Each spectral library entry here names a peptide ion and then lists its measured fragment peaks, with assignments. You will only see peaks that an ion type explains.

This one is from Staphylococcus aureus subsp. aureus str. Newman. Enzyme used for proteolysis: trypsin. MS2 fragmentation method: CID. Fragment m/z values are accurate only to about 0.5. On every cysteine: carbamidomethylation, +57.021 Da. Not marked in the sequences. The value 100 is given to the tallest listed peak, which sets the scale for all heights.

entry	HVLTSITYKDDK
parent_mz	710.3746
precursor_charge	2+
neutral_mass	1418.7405
237.05; 12.5 b2
332.23; 19.1 b3-H2O
385.24; 11.1 y6++
637.36; 26.6 b11++
641.85; 11.2 y11++
701.50; 56.5 precursor-H2O++
769.47; 11.8 y6
969.51; 13.4 y8
1070.56; 32.5 y9
1158.67; 21.9 b10
1165.68; 10.4 y10-H2O
1183.65; 100.0 y10
1184.74; 8.9 y10 isotope
1282.77; 9.7 y11
Confidence: 0.99

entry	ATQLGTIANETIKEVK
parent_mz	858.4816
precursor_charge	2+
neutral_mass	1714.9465
554.37; 14.8 b6-H2O
651.93; 20.6 y12++
667.46; 14.0 b7-H2O
708.62; 31.2 y13++
772.76; 27.3 y14++
823.20; 16.1 y15++
846.50; 17.1 y7
849.41; 45.5 precursor-H2O++
960.75; 38.5 y8
1031.70; 100.0 y9
1032.83; 20.5 y9 isotope
1144.83; 41.6 y10
1195.64; 14.2 b12-H2O
1196.77; 37.3 b12-NH3
1245.90; 39.8 y11
1302.83; 73.5 y12
1303.95; 14.9 y12 isotope
1470.98; 24.8 b14
1570.04; 15.8 b15
Confidence: 0.99

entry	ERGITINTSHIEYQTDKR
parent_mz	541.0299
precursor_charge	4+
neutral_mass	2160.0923
303.25; 28.4 y2
405.86; 24.0 y6++
456.22; 14.5 b4
519.42; 35.2 y4
557.35; 37.1 b5
595.56; 37.9 y9++
638.80; 29.8 y10++
667.63; 27.0 b12-H2O++
670.53; 24.3 b6
676.57; 57.7 b12++
689.43; 58.3 y11++
746.58; 100.0 y12++
757.86; 20.2 b13++
Confidence: 0.99

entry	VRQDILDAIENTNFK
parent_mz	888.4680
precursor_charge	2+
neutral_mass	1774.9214
499.36; 26.1 b4
509.34; 6.4 y4
606.40; 6.9 y5-NH3
612.47; 15.9 b5
623.38; 21.3 y5
685.10; 6.6 b12++
725.61; 19.0 b6
752.50; 25.5 y6
815.68; 11.6 b14++
840.57; 100.0 b7
841.57; 36.1 b7 isotope
865.44; 9.9 y7
879.82; 25.5 precursor-H2O++
911.55; 24.5 b8
912.61; 10.8 b8 isotope
919.63; 7.5 y8-NH3
936.58; 67.7 y8
937.56; 21.8 y8 isotope
996.78; 7.0 a9
1024.68; 49.5 b9
1025.74; 21.0 b9 isotope
1051.72; 15.2 y9
1153.69; 47.6 b10
1154.87; 21.8 b10 isotope
1164.76; 8.8 y10
1267.86; 12.2 b11
1268.81; 10.0 b11 isotope
1277.85; 22.0 y11
1278.82; 10.9 y11 isotope
1368.82; 6.3 b12
1482.96; 14.8 b13
1483.82; 14.2 b13 isotope
Confidence: 0.99